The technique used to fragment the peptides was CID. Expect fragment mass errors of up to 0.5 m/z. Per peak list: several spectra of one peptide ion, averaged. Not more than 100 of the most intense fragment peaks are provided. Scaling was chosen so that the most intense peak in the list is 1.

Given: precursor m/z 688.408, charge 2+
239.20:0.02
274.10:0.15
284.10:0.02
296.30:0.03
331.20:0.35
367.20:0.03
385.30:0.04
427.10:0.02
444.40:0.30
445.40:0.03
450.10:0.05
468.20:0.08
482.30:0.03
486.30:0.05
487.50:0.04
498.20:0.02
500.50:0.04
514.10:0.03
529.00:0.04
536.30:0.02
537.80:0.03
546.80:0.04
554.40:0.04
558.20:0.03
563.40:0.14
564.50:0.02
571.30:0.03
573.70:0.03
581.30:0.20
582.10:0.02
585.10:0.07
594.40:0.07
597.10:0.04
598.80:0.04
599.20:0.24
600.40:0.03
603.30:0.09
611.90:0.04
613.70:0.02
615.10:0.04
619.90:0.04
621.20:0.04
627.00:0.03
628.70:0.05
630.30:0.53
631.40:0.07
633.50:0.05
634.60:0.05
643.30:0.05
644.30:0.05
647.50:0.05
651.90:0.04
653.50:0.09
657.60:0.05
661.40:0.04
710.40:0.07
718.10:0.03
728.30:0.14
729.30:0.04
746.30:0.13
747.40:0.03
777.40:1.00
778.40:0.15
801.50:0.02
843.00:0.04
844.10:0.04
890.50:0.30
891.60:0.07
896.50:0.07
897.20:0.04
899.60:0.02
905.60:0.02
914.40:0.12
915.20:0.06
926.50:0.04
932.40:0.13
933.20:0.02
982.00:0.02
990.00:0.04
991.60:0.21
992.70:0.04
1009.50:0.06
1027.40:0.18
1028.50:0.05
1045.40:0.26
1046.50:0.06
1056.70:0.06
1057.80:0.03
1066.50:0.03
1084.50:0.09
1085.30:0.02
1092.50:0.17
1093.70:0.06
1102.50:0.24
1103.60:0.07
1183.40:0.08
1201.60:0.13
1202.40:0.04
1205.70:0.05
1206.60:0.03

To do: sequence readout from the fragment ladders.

With a charge of 2+, the precursor at m/z 688.408 amounts to 1374.801 Da as a neutral molecule.

y fragments, read from the C-terminus, starting with one water and one proton (19.018):
y2 274.10: +255.08 = a gap, perhaps R + V
y3 331.20: +57.10 = G
y4 444.40: +113.20 = L/I
y5 630.30: +185.90 = W
y6 777.40: +147.10 = F
y7 890.50: +113.10 = L/I
y8 991.60: +101.10 = T
y9 1092.50: +100.90 = T
y10 1205.70: +113.20 = L/I
Difference between MH+ and the last y ion: 170.11 = a gap, perhaps A + V, or G + L/I

The b ions, taken from the N-terminus, build up from a proton (1.007):
b(n) 284.10: +283.09 = a gap, perhaps P + W
b(n) 385.30: +101.20 = T
b(n) 486.30: +101.00 = T
b(n) 599.20: +112.90 = L/I
b(n) 746.30: +147.10 = F
b(n) 932.40: +186.10 = W
b(n) 1045.40: +113.00 = L/I
b(n) 1102.50: +57.10 = G
b(n) 1201.60: +99.10 = V
Step from the final b ion to the whole peptide (MH+ - H2O): 156.20 = R

Sequence with mass gaps: [gap 170.11]LTTLFWLGVR. L = Leu or Ile.

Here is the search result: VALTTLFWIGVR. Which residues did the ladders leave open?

170.11: VA, 170.106 by calculation
The whole peptide comes to 1374.802 Da, against 1374.801 measured.

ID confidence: 99%
Peaks accounted for:
- 274.10: y2
- 331.20: y3
- 444.40: y4
- 630.30: y5
- 777.40: y6
- 890.50: y7
- 991.60: y8
- 1092.50: y9
- 1205.70: y10
- 603.30: y10(2+)
- 284.10: b3
- 385.30: b4
- 486.30: b5
- 599.20: b6
- 746.30: b7
- 932.40: b8
- 1045.40: b9
- 1102.50: b10
- 1201.60: b11
- 367.20: b4-H2O
- 468.20: b5-H2O
- 581.30: b6-H2O
- 728.30: b7-H2O
- 914.40: b8-H2O
- 1027.40: b9-H2O
- 1084.50: b10-H2O
- 445.40: y4 isotope
- 631.40: y5 isotope
- 729.30: b7-H2O isotope
- 747.40: b7 isotope
- 778.40: y6 isotope
- 891.60: y7 isotope
- 992.70: y8 isotope
- 1028.50: b9-H2O isotope
- 1046.50: b9 isotope
- 1085.30: b10-H2O isotope
- 1093.70: y9 isotope
- 1103.60: b10 isotope
- 1202.40: b11 isotope
- 1206.60: y10 isotope